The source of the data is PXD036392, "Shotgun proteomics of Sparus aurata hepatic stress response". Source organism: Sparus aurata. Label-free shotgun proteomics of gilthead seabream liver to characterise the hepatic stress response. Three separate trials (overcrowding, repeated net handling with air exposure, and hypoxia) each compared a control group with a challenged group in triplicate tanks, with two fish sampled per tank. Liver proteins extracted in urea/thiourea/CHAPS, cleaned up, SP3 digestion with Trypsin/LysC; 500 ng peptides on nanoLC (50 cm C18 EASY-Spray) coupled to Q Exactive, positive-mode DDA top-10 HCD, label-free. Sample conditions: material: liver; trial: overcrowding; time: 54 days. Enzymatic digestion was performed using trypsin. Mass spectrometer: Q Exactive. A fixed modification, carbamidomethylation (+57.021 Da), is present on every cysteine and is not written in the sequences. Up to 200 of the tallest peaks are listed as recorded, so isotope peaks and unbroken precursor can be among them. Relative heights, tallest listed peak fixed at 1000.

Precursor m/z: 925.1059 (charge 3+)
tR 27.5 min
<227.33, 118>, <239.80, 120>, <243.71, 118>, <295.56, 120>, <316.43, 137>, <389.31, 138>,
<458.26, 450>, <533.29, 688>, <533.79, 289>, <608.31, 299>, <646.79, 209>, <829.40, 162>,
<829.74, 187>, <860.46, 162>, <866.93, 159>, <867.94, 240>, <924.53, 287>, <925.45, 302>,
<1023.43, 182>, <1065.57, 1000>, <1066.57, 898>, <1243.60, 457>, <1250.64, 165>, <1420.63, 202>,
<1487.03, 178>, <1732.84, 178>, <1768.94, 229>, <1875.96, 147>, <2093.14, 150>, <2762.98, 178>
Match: GSGSPPAEEQTPAGEGAGGAPGGPGGGKPVDK (uncertain)
Marked peaks: 458.26 y4, 1065.57 y12, 533.29 y12 2+, 1250.64 y15, 1732.84 y21, 866.93 y21 2+, 1023.43 b11-H2O, 533.79 y12 2+ isotope, 1066.57 y12 isotope